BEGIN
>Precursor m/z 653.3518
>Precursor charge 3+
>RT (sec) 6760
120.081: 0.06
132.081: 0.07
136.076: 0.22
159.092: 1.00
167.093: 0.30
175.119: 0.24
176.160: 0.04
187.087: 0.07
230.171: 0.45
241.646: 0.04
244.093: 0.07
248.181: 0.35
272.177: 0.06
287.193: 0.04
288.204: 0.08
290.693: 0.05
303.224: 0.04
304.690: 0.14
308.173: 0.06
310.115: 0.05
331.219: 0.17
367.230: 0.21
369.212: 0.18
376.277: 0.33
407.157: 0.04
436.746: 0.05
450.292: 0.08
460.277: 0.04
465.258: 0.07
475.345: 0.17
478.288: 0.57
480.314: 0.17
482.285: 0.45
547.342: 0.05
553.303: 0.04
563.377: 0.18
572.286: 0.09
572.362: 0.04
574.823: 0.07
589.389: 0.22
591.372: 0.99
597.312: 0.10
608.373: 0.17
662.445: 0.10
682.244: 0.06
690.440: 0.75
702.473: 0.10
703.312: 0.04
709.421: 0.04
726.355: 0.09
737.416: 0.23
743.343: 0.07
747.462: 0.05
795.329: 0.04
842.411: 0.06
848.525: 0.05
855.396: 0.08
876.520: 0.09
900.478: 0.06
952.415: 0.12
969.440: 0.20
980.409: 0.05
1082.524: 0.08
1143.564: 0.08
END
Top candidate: [TMT6plex]-TFLVWINEEDH[Carbamidomethyl]LR [90%]
Modified residues: a TMT 6/10/11-plex tag on the N-terminus and carbamidomethylation on H11; Formula: C87[13C]4H137N22[15N]O25; Theoretical neutral mass: 1957.0261 Da; Precursor mass error: +3.8 ppm; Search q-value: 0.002; Protein: Creatine kinase B-type (Ckb, Q04447); Residues: 224-236; Observed mass: 1957.034 Da
Peak labels: 175.119 y1; 288.204 y2; 482.285 y3; 241.646 y3²⁺; 597.312 y4; 726.355 y5; 855.396 y6; 969.440 y7; 1082.524 y8; 331.219 b1; 478.288 b2; 591.372 b3; 690.440 b4; 876.520 b5; 465.258 y3-NH3; 952.415 y7-NH3; 460.277 b2-H2O; 303.224 a1; 450.292 a2; 563.377 a3; 662.445 a4; 848.525 a5; 244.093 internal NE; 308.173 internal H[Carbamidomethyl]L; 310.115 internal DH[Carbamidomethyl]; 120.081 imm. F; 159.092 imm. W; 230.171 cleaved tag

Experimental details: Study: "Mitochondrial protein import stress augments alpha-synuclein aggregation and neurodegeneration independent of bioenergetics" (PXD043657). Sample: Mus musculus. The sample: material: spinal cord, Triton X-100 insoluble fraction; extract: 0.5% Triton X-100 insoluble fraction. Protease used: trypsin. Measured on Orbitrap Fusion Lumos.